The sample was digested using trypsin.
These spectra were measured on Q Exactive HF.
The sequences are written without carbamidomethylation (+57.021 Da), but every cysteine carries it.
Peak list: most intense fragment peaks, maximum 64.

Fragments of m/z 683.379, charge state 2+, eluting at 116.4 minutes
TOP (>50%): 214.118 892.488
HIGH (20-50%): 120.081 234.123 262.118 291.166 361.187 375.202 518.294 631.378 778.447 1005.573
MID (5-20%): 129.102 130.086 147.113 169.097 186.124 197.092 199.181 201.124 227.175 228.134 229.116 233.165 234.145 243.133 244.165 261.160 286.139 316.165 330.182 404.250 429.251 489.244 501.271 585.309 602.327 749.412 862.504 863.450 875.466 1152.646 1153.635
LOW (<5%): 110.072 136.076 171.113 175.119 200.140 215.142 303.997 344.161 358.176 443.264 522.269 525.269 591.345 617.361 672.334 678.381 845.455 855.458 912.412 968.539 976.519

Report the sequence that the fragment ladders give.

Precursor m/z = 683.379, charge = 2+, neutral mass = 1364.743 Da.

The y ions, taken from the C-terminus, build up from water plus a proton (19.018):
y1 147.113: +128.095 = K
y2 234.145: +87.032 = S
y3 291.166: +57.021 = G
y4 404.250: +113.084 = L/I
y5 518.294: +114.044 = N
y6 631.378: +113.084 = L/I
y7 778.447: +147.069 = F
y8 892.488: +114.041 = N
y9 1005.573: +113.085 = L/I
y10 1152.646: +147.073 = F
From the last y ion to the intact peptide (MH+): 213.10 = perhaps G + R, or N + V (order unknown)

For the b series, read from the N-terminus and start from a proton (1.007):
b2 214.118: +213.111 = perhaps G + R, or N + V (order unknown)
b3 361.187: +147.069 = F

Partial sequence: <gap 213.111>FLNFLNLGSK. Leu and Ile weigh the same, so both are written L.

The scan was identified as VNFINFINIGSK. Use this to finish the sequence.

Gap 213.111 -> VN (213.111)
Whole peptide: calculated 1364.745 Da, measured 1364.743.

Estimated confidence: confident
Peak identities: {"147.113": "y1", "234.145": "y2", "291.166": "y3", "404.250": "y4", "518.294": "y5", "631.378": "y6", "778.447": "y7", "892.488": "y8", "1005.573": "y9", "1152.646": "y10", "214.118": "b2", "361.187": "b3", "129.102": "y1-H2O", "130.086": "y1-NH3", "501.271": "y5-NH3", "875.466": "y8-NH3", "197.092": "b2-NH3", "344.161": "b3-NH3", "186.124": "a2", "171.113": "int. IG", "200.140": "int. IN-CO", "228.134": "int. IN", "233.165": "int. FI-CO", "234.123": "int. NF-CO", "261.160": "int. FI", "262.118": "int. NF", "375.202": "int. NFI", "489.244": "int. NFIN", "522.269": "int. FINF", "120.081": "imm F"}